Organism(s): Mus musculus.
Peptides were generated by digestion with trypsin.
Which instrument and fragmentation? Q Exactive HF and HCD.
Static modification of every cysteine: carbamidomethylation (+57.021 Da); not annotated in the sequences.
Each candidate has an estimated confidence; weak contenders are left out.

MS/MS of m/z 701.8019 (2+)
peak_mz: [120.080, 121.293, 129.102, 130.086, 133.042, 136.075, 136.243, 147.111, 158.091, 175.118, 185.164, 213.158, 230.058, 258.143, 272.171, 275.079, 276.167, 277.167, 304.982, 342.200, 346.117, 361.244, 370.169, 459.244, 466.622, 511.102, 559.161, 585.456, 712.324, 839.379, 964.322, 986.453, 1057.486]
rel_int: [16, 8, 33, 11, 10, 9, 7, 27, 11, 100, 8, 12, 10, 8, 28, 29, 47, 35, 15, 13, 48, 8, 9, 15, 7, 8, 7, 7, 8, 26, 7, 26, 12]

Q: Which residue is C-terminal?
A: Arginine (R).

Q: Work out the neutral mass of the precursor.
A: 1401.589 Da, from (m/z − 1.00728) × 2.

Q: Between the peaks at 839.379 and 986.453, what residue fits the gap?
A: The interval measures 147.074 and matches phenylalanine (F), residue mass 147.068.

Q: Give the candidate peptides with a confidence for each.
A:
- CNAAFGAHDFHR, probability 0.99

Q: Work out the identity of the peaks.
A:
175.118	y1
459.244	y3
839.379	y7
986.453	y8
1057.486	y9
275.079	b2
346.117	b3
158.091	y1-NH3
133.042	a1
120.080	F immonium

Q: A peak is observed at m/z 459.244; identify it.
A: m/z 459.244 is due to y3, that is, the last 3 residues (FHR), charge 1+.

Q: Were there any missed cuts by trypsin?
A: Missed cleavages: none.